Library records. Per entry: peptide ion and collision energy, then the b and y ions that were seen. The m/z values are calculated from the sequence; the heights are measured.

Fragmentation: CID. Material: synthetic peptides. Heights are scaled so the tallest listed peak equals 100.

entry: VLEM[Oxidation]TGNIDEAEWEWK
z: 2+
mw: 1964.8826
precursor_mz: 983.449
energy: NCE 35
mz: [1092.463, 648.314, 1376.612, 848.394, 1205.547, 874.434, 1319.590, 777.357, 877.372, 1477.659, 1318.583, 333.192, 812.851, 1633.705, 462.235, 1504.662, 1118.503, 1189.541, 933.914, 1624.695, 1819.784, 647.307, 761.350, 489.238, 590.285, 342.202, 1753.737, 739.333]
intensity: [100, 49, 42, 31, 30, 28, 28, 27, 27, 27, 24, 17, 17, 16, 14, 14, 11, 10, 8, 7, 7, 6, 6, 5, 4, 3, 3, 1]
ann: ["y8", "y4", "y11", "y6", "y9", "b8", "y10", "y5", "y14^2", "y12", "b12", "y2", "y13^2", "b14", "y3", "b13", "b10", "b11", "y15^2", "y13", "b15", "b6", "b7", "b4", "b5", "b3", "y14", "y12^2"]

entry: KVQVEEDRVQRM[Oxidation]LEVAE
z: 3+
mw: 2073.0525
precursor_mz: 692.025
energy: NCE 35
mz: [973.486, 923.952, 859.923, 828.410, 964.007, 810.388, 928.488, 681.346, 623.832, 878.954, 713.383, 745.867, 814.433, 228.171, 584.340]
intensity: [100, 71, 33, 25, 23, 17, 17, 13, 12, 12, 8, 8, 4, 2, 2]
ann: ["y16^2", "y15^2", "y14^2", "b7", "b16^2", "y13^2", "b15^2", "y11^2", "y10^2", "b14^2", "b6", "y12^2", "b13^2", "b2", "b5"]

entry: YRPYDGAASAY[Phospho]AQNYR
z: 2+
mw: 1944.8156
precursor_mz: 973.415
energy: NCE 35
mz: [695.315, 1251.515, 1626.658, 1052.480, 894.410, 320.172, 1123.457, 965.388, 823.373, 1608.648, 1366.546, 580.288, 651.321, 752.336, 804.828, 1494.605, 1529.606, 1771.711, 338.182, 452.225, 813.833, 891.883, 1194.494, 1295.509, 765.306, 981.442]
intensity: [100, 87, 29, 16, 14, 11, 8, 7, 6, 6, 5, 4, 3, 3, 3, 3, 3, 3, 2, 2, 2, 2, 2, 2, 1, 1]
ann: ["b5", "y11", "y14", "b10", "b8", "b2", "y9", "y7", "b7", "b14", "y12", "b4", "y5", "b6", "b14^2", "b13", "y13", "b15", "y2", "y3", "y14^2", "y15^2", "y10", "b11", "y13^2", "b9"]